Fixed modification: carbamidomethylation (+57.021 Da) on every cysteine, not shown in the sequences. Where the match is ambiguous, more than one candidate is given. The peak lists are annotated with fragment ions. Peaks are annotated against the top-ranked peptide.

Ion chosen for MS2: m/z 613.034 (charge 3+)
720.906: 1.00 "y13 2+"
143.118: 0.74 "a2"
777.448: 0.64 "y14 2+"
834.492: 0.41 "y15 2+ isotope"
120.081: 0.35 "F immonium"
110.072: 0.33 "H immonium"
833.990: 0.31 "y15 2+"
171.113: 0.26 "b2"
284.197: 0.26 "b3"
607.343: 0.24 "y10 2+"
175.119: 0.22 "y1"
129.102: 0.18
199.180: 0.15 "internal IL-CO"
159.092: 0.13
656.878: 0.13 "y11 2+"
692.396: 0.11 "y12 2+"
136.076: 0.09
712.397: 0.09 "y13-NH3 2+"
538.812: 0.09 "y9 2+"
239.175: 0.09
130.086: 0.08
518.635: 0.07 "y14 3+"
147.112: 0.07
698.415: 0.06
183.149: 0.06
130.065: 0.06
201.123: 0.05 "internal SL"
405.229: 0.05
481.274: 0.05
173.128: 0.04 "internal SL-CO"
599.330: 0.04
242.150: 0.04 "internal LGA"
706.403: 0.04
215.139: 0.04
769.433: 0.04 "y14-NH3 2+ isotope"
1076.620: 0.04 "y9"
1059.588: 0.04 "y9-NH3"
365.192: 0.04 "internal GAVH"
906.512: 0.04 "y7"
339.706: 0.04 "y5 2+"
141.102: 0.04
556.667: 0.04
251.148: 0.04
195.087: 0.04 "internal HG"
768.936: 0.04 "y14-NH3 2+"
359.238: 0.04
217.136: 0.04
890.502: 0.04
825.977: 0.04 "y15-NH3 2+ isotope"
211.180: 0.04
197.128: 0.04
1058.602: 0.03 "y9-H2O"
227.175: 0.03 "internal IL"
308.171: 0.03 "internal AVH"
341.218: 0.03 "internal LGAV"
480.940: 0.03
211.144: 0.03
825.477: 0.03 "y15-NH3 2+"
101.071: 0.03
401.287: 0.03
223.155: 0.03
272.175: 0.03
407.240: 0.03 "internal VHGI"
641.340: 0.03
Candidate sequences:
  GILLGAVHGIVESLFRR | almost certain
Molecular formula: C84H141N25O21
Calculated mass: 1836.0734 Da
Matched intensity: 80%

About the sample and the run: The sample: organism: Arabidopsis thaliana; strain: Col-0; material: purified chloroplasts from rosette leaves; time: about 9 weeks after sowing; medium: potting mix, short day (10 h light); extract: PreOmics iST lysis, S-trap tryptic digest. Protein cleavage by trypsin. Note that the data were acquired on Q Exactive HF with HCD fragmentation.